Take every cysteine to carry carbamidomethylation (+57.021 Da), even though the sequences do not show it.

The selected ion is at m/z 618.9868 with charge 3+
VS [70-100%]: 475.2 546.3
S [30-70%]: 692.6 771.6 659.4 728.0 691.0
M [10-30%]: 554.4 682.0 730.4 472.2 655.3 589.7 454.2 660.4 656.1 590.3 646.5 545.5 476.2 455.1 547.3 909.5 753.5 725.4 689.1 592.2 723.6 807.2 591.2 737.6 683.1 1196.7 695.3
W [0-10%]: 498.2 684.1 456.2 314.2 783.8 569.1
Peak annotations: 475.2 y3 +WNR; 546.3 y4 +A; 659.4 y5 +L; 730.4 y6 +A; 692.6 y12++; 728.0 y13++ +A; 771.6 y14++ +S; 807.2 y15++ +A; 314.2 b4; 472.2 b6 +SA; 569.1 b7 +P; 1196.7 b13; 655.3 b14++ +L; 691.0 b15++ +A; 783.8 b16++ +W; 554.4 b12-H2O++; 646.5 b14-H2O++; 682.0 b15-H2O++; 454.2 b6-H2O or b10-H2O++; 476.2 y3 iso1; 547.3 y4 iso1; 660.4 y5 iso1
ID: GANASAPDQLSLALAWNR (confidence 0.99)
Elemental formula: C80H127N25O26 | Explained intensity: 75% | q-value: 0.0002 | Order not fixed by the main ion series: G1-N3, D8-L12, N17-R18

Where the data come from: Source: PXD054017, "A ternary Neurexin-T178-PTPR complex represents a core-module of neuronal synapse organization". Species listed for the study: Mus musculus and Rattus norvegicus. Conditions of this sample: material: brain membrane fraction; treatment: affinity purification with anti-NRX3; method: Orbitrap Elite, CID top10. Proteins were proteolysed with trypsin. Fragment m/z values are accurate only to about 0.5.